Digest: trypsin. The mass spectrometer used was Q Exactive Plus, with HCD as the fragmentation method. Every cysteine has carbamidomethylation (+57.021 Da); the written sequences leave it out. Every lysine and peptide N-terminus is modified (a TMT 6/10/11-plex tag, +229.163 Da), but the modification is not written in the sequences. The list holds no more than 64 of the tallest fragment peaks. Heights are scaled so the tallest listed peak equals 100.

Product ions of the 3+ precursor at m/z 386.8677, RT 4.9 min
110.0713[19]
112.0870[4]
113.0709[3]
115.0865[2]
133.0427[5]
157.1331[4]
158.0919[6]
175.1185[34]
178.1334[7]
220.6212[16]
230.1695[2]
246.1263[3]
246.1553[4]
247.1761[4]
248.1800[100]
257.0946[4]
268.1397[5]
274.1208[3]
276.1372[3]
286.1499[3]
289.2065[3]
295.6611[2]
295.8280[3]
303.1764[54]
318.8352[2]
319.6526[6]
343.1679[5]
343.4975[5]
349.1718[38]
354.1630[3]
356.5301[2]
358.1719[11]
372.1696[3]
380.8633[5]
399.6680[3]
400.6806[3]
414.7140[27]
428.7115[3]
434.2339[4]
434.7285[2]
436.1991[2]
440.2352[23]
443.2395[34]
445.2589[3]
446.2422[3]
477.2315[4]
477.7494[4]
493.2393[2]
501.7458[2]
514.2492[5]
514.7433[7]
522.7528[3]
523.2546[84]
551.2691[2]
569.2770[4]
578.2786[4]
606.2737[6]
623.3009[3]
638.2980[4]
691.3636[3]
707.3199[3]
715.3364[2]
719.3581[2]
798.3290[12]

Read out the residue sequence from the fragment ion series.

Precursor at m/z 386.8677 and 3+, hence neutral mass 1157.581 Da.

y series from the C-terminal end, starting value H2O + H+ (19.018):
y1 175.1185: +156.1007 = R
y2 246.1553: +71.0368 = A
y3 303.1764: +57.0211 = G
y4 440.2352: +137.0588 = H
y5 569.2770: +129.0418 = E
Taking the last y ion from MH+ leaves 589.31 = a gap (residues unknown)

These steps get as far as {589.31}EHGAR, leaving the gaps open.

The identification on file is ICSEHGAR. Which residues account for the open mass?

589.31: [+229.1629]-IC[+57.0215]S, 589.310 by calculation
The peptide's calculated mass is 1157.581 Da.

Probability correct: 99%
Labelled peaks: immonium H at 110.0713, immonium R-NH3 at 112.0870, immonium C(cam) at 133.0427, y1-NH3 at 158.0919, y1 at 175.1185, y4 2+ at 220.6212, intact tag at 230.1695, y2 at 246.1553, y5-H2O 2+ at 276.1372, y3-NH3 at 286.1499, y3 at 303.1764, y6-H2O 2+ at 319.6526, precursor-H2O 3+ at 380.8633, y7-H2O 2+ at 399.6680, b5 2+ at 428.7115, y4 at 440.2352, y5-H2O at 551.2691, y5 at 569.2770, y6-H2O at 638.2980, a4 at 691.3636, b4 at 719.3581, y7-H2O at 798.3290